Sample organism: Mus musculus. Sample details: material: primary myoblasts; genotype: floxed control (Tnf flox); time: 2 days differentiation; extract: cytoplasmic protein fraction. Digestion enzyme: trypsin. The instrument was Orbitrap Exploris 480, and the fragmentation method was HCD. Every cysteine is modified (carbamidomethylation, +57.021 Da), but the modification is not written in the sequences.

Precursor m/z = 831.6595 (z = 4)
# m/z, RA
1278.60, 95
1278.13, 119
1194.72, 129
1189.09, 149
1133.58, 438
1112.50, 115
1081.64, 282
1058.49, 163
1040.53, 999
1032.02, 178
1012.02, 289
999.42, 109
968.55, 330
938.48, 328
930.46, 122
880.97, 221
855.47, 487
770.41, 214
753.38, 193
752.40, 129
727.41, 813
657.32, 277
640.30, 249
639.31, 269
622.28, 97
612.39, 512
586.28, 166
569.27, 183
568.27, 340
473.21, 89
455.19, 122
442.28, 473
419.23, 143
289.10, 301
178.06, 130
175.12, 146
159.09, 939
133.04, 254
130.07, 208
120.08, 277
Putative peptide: ETGANLAICQWGFDDEANHLLLQN(+0.98)GLPAVR
Confidence in the match: 0.99
Modifications: deamidation on N24; Mass error: +1.4 ppm; Intensity explained: 87%; Protein: T-complex protein 1 subunit epsilon (Cct5, P80316); Protein positions: 294-323; Residues the ladder does not order: E1-L6, C9-Q10, D15-H19, G25-L26, P27-V29
Peaks accounted for:
120.08,imm F
133.04,imm C(cam)
159.09,imm W
175.12,y1
289.10,int. CQ
442.28,y4
455.19,b5-H2O
568.27,b6-H2O
586.28,b6
612.39,y6
639.31,b7-H2O
640.30,b7-NH3
657.32,b7
727.41,y7
752.40,b8-H2O
753.38,b8-NH3
770.41,b8
855.47,y8
880.97,y16++
938.48,y17++
968.55,y9
1012.02,y18++
1032.02,y19-NH3++
1040.53,y19++
1058.49,b10
1081.64,y10
1133.58,y20++
1189.09,y21-NH3++
1194.72,y11